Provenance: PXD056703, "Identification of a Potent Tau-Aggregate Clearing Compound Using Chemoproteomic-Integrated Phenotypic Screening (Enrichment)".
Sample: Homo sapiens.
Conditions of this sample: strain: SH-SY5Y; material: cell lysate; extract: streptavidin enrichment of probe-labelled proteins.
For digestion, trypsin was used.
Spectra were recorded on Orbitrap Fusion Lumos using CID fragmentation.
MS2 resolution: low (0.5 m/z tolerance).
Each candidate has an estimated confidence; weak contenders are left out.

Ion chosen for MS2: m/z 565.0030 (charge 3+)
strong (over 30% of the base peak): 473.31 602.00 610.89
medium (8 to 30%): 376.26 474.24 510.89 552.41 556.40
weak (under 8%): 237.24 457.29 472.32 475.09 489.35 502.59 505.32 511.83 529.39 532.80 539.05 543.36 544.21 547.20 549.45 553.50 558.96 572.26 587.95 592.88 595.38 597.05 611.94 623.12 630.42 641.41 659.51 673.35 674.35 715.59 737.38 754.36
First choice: VK[TMT6plex]GEYDVTVPK[TMT6plex], probability 95%
Modified residues: a TMT 6/10/11-plex tag on K2 and a TMT 6/10/11-plex tag on K11
Molecular formula: C72[13C]8H131N15[15N]2O22
Calculated mass: 1691.9864 Da
Precursor error: +0.5 ppm
Matched intensity: 78%
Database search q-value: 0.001
Taxon: Homo sapiens
Precursor neutral mass: 1691.987 Da
Order taken from the database: V1-V7
Annotation: 610.89: b9^2+; 473.31: y2; 602.00: b9-18^2+; 552.41: b8-18^2+; 510.89: b7^2+; 474.24: y2 isotope; 376.26: y1; 673.35: y4; 572.26: y3; 659.51: b10^2+; 237.24: y2^2+; 674.35: y4 isotope